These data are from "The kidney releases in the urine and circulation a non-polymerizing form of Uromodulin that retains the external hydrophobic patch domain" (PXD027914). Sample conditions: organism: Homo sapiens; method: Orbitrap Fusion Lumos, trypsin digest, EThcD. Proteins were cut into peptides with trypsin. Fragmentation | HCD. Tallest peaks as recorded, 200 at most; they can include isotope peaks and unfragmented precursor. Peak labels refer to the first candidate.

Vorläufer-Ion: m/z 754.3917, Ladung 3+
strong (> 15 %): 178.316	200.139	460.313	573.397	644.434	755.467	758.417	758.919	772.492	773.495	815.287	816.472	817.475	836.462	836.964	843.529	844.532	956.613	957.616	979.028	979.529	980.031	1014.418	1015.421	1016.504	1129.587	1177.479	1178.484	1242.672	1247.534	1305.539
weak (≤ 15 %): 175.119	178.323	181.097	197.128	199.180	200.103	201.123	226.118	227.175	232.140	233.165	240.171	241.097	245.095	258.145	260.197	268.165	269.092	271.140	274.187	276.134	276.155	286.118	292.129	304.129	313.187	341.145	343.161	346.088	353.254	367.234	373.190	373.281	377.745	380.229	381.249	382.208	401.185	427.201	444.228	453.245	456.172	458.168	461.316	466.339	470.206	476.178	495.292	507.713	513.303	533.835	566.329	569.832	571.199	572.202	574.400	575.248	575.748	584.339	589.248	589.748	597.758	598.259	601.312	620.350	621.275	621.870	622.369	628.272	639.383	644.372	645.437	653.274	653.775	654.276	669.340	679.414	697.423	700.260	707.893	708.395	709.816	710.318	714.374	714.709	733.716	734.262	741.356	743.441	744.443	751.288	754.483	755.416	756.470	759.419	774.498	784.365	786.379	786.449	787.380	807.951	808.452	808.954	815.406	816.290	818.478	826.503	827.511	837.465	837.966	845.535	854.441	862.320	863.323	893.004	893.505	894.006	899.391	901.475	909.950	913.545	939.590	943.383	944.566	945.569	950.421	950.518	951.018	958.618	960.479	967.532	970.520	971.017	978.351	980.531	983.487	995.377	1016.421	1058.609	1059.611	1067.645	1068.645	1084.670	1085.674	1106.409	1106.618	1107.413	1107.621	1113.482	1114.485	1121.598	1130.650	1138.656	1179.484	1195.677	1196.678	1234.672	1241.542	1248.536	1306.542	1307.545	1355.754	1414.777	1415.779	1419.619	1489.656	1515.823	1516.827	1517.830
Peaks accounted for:
200.139	b2
260.197	y2
271.140	AQA internal
313.187	QLA internal
341.145	PQD internal
346.088	DDD internal
373.190	KPM[Oxidation] internal
373.281	y3
377.745	y7-H2O++
380.229	b4-CH4SO
427.201	b4-NH3
444.228	b4
456.172	PQDD internal
460.313	y4
461.316	y4 isotope
470.206	PM[Oxidation]PQ internal
507.713	b9++
533.835	y10-H2O++
571.199	PQDDD internal
572.202	PQDDD internal isotope
573.397	y5
574.400	y5 isotope
589.248	b10++
589.748	b10++ isotope
644.434	y6
645.437	y6 isotope
653.274	b11++
653.775	b11++ isotope
654.276	b11++ 2nd isotope
669.340	b6
700.260	PM[Oxidation]PQDD internal
709.816	b12++
710.318	b12++ isotope
734.262	PQDDDY internal
772.492	y7
773.495	y7 isotope
774.498	y7 2nd isotope
784.365	b7
826.503	y8-NH3
827.511	y8-NH3 isotope
843.529	y8
844.532	y8 isotope
845.535	y8 2nd isotope
899.391	b8
939.590	y9-NH3
950.421	b9-CH4SO
956.613	y9
957.616	y9 isotope
958.618	y9 2nd isotope
1014.418	b9
1015.421	b9 isotope
1016.421	b9 2nd isotope
1067.645	y10-NH3
1068.645	y10-NH3 isotope
1084.670	y10
1085.674	y10 isotope
1113.482	b10-CH4SO
1114.485	b10-CH4SO isotope
1177.479	b10
1178.484	b10 isotope
1179.484	b10 2nd isotope
1241.542	b11-CH4SO
1305.539	b11
1306.542	b11 isotope
1307.545	b11 2nd isotope
1489.656	b13
Peptide: AKPM[Oxidation]PQDDDYQLAQALSLLK - secure, 98%
Modified residues: oxidation on M4; Elemental formula: C99H161N25O33S; Calculated mass: 2260.1409 Da; Explained intensity: 43%; Backbone bonds with an ion: 15 of 19; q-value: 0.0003; Residues whose order the peaks leave open: A1-K2, P3-M4, P5-Q6, L19-K20